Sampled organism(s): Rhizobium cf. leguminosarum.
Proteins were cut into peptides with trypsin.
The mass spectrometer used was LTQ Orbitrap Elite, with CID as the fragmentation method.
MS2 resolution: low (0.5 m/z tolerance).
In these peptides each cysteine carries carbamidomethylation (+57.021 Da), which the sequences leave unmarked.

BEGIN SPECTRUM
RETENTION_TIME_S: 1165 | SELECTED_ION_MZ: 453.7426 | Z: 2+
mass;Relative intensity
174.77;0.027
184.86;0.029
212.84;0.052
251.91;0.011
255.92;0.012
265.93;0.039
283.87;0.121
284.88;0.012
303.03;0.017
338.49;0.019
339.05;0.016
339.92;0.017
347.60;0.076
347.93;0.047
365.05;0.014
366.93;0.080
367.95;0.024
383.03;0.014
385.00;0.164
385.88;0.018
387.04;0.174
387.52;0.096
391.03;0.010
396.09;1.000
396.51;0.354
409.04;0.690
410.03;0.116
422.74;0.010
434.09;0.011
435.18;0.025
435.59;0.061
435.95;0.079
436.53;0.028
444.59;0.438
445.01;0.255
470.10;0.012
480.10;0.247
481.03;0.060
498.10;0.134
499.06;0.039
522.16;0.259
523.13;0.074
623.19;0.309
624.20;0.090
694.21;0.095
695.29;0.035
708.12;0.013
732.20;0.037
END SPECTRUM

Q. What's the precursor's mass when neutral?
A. With 1.00728 as the proton mass, (m/z − 1.00728) × 2 = 905.471 Da.

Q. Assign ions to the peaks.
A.
409.04  y3 +PHR
522.16  y4 +L
623.19  y5 +T
694.21  y6 +A
347.60  y6++
396.09  y7++ +P
212.84  b2 +DP
283.87  b3 +A
385.00  b4 +T
498.10  b5 +L
732.20  b7 +PH
387.04  y7-H2O++
265.93  b3-H2O
366.93  b4-H2O
480.10  b5-H2O
184.86  a2
444.59  precursor-H2O++
367.95  b4-H2O 13C
385.88  b4 13C
410.03  y3 13C
481.03  b5-H2O 13C
499.06  b5 13C
523.13  y4 13C
624.20  y5 13C
695.29  y6 13C

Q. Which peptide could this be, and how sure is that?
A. DPATLPHR (confident)